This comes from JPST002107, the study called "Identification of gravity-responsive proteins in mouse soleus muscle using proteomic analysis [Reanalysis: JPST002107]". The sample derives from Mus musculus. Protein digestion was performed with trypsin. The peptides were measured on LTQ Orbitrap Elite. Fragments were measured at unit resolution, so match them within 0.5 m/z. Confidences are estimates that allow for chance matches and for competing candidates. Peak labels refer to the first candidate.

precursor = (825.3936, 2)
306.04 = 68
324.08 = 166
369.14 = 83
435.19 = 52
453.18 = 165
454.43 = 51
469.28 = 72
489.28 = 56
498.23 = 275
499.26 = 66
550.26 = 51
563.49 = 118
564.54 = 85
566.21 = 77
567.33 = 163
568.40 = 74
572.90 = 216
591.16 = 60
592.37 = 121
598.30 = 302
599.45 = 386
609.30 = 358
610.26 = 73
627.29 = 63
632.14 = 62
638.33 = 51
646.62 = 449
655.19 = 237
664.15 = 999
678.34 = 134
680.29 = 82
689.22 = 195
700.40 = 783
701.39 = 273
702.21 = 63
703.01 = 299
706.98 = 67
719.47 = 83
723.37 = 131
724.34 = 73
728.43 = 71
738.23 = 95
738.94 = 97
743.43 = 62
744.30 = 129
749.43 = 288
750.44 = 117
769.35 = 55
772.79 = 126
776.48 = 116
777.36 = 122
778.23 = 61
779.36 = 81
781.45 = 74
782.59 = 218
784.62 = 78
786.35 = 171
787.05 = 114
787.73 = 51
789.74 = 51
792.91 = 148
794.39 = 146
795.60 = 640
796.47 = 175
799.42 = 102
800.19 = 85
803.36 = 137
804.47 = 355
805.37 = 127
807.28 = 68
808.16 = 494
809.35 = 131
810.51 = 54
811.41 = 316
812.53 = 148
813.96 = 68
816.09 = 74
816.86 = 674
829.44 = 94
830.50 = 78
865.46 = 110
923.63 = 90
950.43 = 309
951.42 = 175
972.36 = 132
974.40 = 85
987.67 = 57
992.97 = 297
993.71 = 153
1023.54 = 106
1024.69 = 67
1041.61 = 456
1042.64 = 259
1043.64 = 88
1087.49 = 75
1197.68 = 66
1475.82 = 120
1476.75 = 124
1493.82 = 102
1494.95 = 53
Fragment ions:
664.15	y11^2+
700.40	y6
1041.61	y9
646.62	b10^2+
599.45	y10^2+
609.30	b4
950.43	b7
703.01	b11^2+
701.39	y6 iso1
1042.64	y9 iso1
572.90	b9^2+
689.22	b5-NH3
951.42	b7 iso1
324.08	b2
453.18	b3
803.36	b6-H2O
678.34	a5
1476.75	b12 iso1
592.37	b4-NH3
1475.82	b12
563.49	y5
1023.54	y9-H2O
829.44	y7
1087.49	b8
610.26	b4 iso1
728.43	y12^2+
306.04	b2-H2O
1024.69	y9-H2O iso1
1197.68	y10
591.16	b4-H2O
489.28	y4-NH3
435.19	b3-H2O
Proposed sequence: (cam)-HEERPDEHGFIAR
Confidence: about even
Close rivals: H(cam)EERPDEHGFIAR - less likely; HE(cam)ERPDEHGFIAR - less likely
Protein match: Heat shock protein beta-6 (Hspb6, Q5EBG6)
Location: 103-115
Neutral mass: 1648.773 Da